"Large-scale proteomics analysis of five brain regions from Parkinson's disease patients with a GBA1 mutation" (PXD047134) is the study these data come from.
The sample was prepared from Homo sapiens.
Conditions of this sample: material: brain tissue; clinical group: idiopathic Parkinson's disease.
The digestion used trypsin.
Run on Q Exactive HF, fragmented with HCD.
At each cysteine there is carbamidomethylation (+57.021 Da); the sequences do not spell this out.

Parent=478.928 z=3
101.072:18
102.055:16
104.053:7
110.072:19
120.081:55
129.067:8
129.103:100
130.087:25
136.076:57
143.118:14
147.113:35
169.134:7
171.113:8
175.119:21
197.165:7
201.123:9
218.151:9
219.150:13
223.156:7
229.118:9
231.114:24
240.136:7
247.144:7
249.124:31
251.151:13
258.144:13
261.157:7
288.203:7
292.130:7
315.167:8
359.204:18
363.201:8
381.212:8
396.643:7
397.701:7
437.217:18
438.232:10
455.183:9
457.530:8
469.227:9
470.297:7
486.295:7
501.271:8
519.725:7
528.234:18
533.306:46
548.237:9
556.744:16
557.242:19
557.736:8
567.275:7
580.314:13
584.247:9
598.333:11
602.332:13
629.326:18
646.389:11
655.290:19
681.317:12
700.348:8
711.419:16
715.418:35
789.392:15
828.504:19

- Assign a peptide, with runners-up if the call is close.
  1. HLGEPPSALGLSTR (secure, 99%)

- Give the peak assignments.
  175.119 (y1) | 363.201 (y3) | 533.306 (y5) | 646.389 (y6) | 251.151 (b2) | 437.217 (b4) | 789.392 (b8) | 580.314 (b12++) | 700.348 (b7-H2O) | 223.156 (a2) | 102.055 (imm(E)) | 110.072 (imm(H))
Further peaks fit a co-eluting peptide: HIMGQNVADYMR, charge 3, m/z 478.89; its peaks: 469.227 (y3) | 567.275 (b5) | 655.290 (y5) | 681.317 (b6)